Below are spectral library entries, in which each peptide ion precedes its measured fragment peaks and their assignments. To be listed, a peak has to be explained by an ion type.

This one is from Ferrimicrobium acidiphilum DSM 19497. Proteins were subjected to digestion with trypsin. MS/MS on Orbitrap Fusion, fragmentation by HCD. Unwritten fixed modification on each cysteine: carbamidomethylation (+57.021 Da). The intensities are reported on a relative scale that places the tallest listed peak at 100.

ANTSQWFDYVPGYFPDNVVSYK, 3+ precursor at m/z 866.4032
186.0866: 2 <b2>, 287.1337: 2 <b3>, 310.1745: 2 <y2>
318.1444: 23 <int(PGY)>, 356.1572: 2 <b4-H2O>, 397.2078: 9 <y3>
461.2377: 13 <y8++>, 465.2132: 13 <int(PGYF)>, 484.2157: 3 <b5-H2O>
496.2758: 6 <y4>, 502.2257: 3 <b5>, 534.7723: 7 <y9++>
670.2916: 3 <b6-H2O>, 671.2853: 3 <b6-NH3>, 684.3373: 2 <y12-H2O++>
688.3083: 5 <b6>, 693.3420: 90 <y12++>, 709.3898: 6 <y6>
742.8755: 5 <y13++>, 818.3528: 4 <b7-NH3>, 824.4198: 5 <y7>
835.3790: 4 <b7>, 903.4609: 2 <y8-H2O>, 904.4361: 2 <y8-NH3>
921.4698: 100 <y8>, 932.3926: 3 <b8-H2O>, 950.4030: 15 <b8>
1068.5363: 36 <y9>, 1095.4573: 10 <b9-H2O>, 1096.4436: 16 <b9-NH3>
1113.4685: 19 <b9>, 1184.5441: 3 <a10>, 1194.5226: 9 <b10-H2O>
1195.5104: 15 <b10-NH3>, 1212.5353: 18 <b10>, 1231.6000: 9 <y10>
1288.6227: 18 <y11>, 1366.6029: 4 <b12>, 1385.6760: 81 <y12>
How sure: near certain, 99%